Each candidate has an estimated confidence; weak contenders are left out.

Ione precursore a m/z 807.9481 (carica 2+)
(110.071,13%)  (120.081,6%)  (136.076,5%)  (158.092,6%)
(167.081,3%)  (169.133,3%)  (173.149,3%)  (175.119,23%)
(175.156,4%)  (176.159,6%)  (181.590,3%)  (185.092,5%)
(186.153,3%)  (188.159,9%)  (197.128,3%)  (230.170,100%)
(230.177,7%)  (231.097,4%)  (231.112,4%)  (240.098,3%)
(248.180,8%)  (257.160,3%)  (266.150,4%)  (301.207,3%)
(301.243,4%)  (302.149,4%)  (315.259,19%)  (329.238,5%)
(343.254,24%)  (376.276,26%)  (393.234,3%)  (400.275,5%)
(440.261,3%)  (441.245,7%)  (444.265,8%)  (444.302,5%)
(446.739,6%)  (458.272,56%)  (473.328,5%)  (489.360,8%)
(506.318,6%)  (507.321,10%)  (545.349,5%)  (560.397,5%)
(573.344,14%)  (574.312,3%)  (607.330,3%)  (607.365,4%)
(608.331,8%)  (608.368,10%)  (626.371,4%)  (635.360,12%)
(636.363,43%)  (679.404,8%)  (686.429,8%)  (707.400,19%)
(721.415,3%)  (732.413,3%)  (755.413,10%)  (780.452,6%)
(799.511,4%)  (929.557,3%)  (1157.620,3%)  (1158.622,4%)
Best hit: [+229.1629]-LTELLENDPSVR (99%)
Mods: a TMT 6/10/11-plex tag on the N-terminus
Matched intensity: 46%
Bonds covered: 7 of 11
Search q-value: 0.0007
Precursor neutral mass: 1613.882 Da
Order not shown by the fragments: E6-D8, P9-V11
Marked peaks:
(110.071,13%) [unknown]  (120.081,6%) [unknown]  (136.076,5%) [unknown]  (158.092,6%) [y1-NH3]
(167.081,3%) [unknown]  (169.133,3%) [unknown]  (173.149,3%) [unknown]  (175.119,23%) [y1]
(175.156,4%) [unknown]  (176.159,6%) [unknown]  (181.590,3%) [unknown]  (185.092,5%) [unknown]
(186.153,3%) [unknown]  (188.159,9%) [unknown]  (197.128,3%) [unknown]  (230.170,100%) [whole tag]
(230.177,7%) [unknown]  (231.097,4%) [unknown]  (231.112,4%) [unknown]  (240.098,3%) [unknown]
(248.180,8%) [unknown]  (257.160,3%) [y2-NH3]  (266.150,4%) [unknown]  (301.207,3%) [unknown]
(301.243,4%) [unknown]  (302.149,4%) [unknown]  (315.259,19%) [a1]  (329.238,5%) [unknown]
(343.254,24%) [b1]  (376.276,26%) [unknown]  (393.234,3%) [unknown]  (400.275,5%) [unknown]
(440.261,3%) [y4-H2O]  (441.245,7%) [y4-NH3]  (444.265,8%) [unknown]  (444.302,5%) [b2]
(446.739,6%) [unknown]  (458.272,56%) [y4]  (473.328,5%) [unknown]  (489.360,8%) [unknown]
(506.318,6%) [unknown]  (507.321,10%) [unknown]  (545.349,5%) [a3]  (560.397,5%) [unknown]
(573.344,14%) [b3]  (574.312,3%) [unknown]  (607.330,3%) [unknown]  (607.365,4%) [unknown]
(608.331,8%) [unknown]  (608.368,10%) [unknown]  (626.371,4%) [unknown]  (635.360,12%) [unknown]
(636.363,43%) [unknown]  (679.404,8%) [unknown]  (686.429,8%) [b4]  (707.400,19%) [unknown]
(721.415,3%) [unknown]  (732.413,3%) [unknown]  (755.413,10%) [unknown]  (780.452,6%) [unknown]
(799.511,4%) [b5]  (929.557,3%) [unknown]  (1157.620,3%) [b8]  (1158.622,4%) [b8 M+1]

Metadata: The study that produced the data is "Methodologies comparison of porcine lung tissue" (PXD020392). This one is from Sus scrofa domesticus. Recorded for this sample: material: lung tissue; tmt mix: control and hydrogen sulfide inhalation lung samples; fraction: fraction 4. enzyme=trypsin. Instrument: Orbitrap Fusion Lumos (fragmentation by HCD).